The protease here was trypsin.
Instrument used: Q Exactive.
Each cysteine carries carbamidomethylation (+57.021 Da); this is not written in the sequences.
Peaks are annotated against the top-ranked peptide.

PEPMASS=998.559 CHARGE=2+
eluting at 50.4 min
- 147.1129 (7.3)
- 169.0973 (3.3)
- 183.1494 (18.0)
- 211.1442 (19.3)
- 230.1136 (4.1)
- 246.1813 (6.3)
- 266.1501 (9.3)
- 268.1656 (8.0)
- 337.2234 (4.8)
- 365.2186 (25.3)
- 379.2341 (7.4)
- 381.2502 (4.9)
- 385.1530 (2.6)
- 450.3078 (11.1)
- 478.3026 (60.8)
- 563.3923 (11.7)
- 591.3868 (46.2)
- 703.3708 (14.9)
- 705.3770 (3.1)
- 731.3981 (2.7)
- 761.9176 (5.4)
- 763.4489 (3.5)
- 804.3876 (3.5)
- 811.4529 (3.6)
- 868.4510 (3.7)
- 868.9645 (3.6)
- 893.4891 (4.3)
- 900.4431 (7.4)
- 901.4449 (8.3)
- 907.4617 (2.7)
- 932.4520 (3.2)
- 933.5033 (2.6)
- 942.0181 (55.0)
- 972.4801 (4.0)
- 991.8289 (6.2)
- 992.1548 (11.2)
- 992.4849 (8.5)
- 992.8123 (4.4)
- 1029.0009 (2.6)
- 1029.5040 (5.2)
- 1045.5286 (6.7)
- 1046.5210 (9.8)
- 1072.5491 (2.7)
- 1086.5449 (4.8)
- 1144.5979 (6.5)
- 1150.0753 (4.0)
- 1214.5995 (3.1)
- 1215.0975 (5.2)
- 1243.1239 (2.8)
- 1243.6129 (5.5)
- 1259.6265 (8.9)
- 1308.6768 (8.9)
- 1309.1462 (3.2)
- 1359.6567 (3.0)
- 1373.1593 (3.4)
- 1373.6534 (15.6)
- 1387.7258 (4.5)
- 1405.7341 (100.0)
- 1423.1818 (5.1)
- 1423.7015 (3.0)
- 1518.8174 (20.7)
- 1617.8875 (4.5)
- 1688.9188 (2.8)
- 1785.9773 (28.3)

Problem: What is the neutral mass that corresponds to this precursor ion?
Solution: Neutral mass = 2 × (m/z − 1.00728) = 1995.103 Da.

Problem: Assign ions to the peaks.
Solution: y1 +K 147.1129; y6 731.3981; y7 +H 868.4510; y11 1308.6768; y12 +P 1405.7341; y12++ 703.3708; y13 +L 1518.8174; y14 +V 1617.8875; y15 +A 1688.9188; y16 +P 1785.9773; y16++ 893.4891; y17++ +P 942.0181; b2 +IP 211.1442; b4 +PA 379.2341; b5 +V 478.3026; b6 +L 591.3868; b14++ 761.9176; y12-H2O 1387.7258; y17-NH3++ 933.5033; a2 183.1494; a5 450.3078; a6 563.3923; int. PA 169.0973; int. PPA 266.1501; int. PAV 268.1656; int. PPAV 365.2186; int. PAVL 381.2502

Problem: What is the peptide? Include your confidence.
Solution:
1. IPPAVLPPELTHEQLVDK (high)

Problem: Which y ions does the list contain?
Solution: y1, y6, y7, y11, y12, y13, y14, y15, y16 and y17.

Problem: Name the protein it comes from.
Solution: Glycosyltransferase (GPY51_00300, A0A6L9JIB6), residues 158 to 175.